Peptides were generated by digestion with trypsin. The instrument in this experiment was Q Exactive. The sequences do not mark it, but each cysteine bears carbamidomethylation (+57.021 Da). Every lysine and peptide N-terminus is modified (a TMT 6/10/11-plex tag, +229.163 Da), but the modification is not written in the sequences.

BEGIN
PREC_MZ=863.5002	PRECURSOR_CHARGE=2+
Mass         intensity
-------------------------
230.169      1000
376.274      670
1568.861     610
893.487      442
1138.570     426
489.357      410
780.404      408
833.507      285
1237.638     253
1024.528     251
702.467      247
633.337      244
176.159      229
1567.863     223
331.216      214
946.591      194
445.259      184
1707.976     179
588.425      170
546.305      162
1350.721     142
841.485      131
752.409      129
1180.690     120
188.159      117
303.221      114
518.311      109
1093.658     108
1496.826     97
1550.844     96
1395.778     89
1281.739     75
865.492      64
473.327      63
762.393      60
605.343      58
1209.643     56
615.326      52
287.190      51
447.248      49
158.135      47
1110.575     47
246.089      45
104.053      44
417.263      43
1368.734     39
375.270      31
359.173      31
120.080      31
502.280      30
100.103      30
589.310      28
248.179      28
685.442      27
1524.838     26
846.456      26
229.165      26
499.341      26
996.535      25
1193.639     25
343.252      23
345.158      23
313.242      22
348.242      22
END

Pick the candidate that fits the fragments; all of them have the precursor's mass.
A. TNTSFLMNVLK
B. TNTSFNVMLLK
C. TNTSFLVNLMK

Best fit: A
Matched b and y fragment ions: 20 for A, 14 for B and 15 for C.

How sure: 99%
What each peak is:
mz,ion
376.274,y1
489.357,y2
588.425,y3
702.467,y4
833.507,y5
946.591,y6
1093.658,y7
1180.690,y8
1281.739,y9
1395.778,y10
331.216,b1
445.259,b2
546.305,b3
633.337,b4
780.404,b5
893.487,b6
1024.528,b7
1138.570,b8
1237.638,b9
1350.721,b10
685.442,y4-NH3
615.326,b4-H2O
762.393,b5-H2O
303.221,a1
518.311,a3
605.343,a4
752.409,a5
865.492,a6
996.535,a7
1110.575,a8
1209.643,a9
246.089,int MN
345.158,int MNV
359.173,int LMN
104.053,imm M
120.080,imm F
230.169,intact tag